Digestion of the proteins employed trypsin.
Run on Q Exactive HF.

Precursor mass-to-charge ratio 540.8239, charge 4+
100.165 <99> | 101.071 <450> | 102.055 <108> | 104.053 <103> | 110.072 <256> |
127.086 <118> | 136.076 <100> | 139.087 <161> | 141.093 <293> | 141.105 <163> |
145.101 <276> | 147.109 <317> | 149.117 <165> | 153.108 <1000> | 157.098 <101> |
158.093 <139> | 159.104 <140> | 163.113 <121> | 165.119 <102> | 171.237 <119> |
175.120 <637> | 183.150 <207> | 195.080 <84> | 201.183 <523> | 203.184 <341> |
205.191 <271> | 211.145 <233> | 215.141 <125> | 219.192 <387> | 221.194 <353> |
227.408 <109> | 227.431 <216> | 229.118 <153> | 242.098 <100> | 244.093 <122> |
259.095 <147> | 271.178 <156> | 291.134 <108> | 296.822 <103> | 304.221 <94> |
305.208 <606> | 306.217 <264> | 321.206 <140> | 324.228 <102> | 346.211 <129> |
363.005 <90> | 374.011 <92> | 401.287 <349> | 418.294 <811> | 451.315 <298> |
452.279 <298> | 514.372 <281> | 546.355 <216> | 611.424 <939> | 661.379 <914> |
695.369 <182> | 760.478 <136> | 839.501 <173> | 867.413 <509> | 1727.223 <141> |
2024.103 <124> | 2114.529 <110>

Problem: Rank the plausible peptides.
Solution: (itraq8)-LQDLDK(itraq8)NNPILLR
Probability correct: 0.90
Lower-ranked matches: nothing close

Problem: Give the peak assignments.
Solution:
101.071,immonium Q
158.093,y1-NH3
175.120,y1
271.178,y2-NH3
306.217,y5^2+
324.228,int. PIL
401.287,y3
418.294,b1
514.372,y4
546.355,b2
611.424,y5
661.379,b3
839.501,y7

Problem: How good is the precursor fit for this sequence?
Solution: Against the calculated m/z of 540.8295, the error is -10.3 ppm.